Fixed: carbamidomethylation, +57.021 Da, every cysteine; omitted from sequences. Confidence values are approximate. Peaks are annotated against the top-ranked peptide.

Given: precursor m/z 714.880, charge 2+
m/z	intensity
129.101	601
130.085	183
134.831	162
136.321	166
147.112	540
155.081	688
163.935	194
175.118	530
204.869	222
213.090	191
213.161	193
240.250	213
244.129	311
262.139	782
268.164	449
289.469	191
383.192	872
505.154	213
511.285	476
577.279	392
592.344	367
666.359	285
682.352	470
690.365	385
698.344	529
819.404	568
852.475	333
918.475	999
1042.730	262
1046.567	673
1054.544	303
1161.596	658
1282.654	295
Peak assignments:
  129.101 y1-H2O
  130.085 y1-NH3
  147.112 y1
  155.081 b2
  244.129 y2-H2O
  262.139 y2
  268.164 b3
  383.192 b4
  511.285 b5
  577.279 y5
  592.344 b6-H2O
  666.359 y12^2
  690.365 y6
  819.404 y7
  852.475 b8
  918.475 y8
  1046.567 y9
  1054.544 b10
  1161.596 y10
  1282.654 b12
Rank 1: PGIDKVEISDLDK (99%)
PTMs: none
Formula: C62H105N15O23
Matched intensity: 74%
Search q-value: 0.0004
Source protein: Hypothetical lipoprotein (Fjoh_1907, A5FIN2)
Observed mass: 1427.745 Da
Order taken from the database: S9-D10

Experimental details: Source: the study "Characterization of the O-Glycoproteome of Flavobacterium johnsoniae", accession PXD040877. Source organism: Flavobacterium johnsoniae UW101. Recorded for this sample: strain: UW101; extract: SDS-PAGE gel bands, trypsin digest. Proteolysis was carried out with trypsin. Instrument: Orbitrap Fusion Lumos.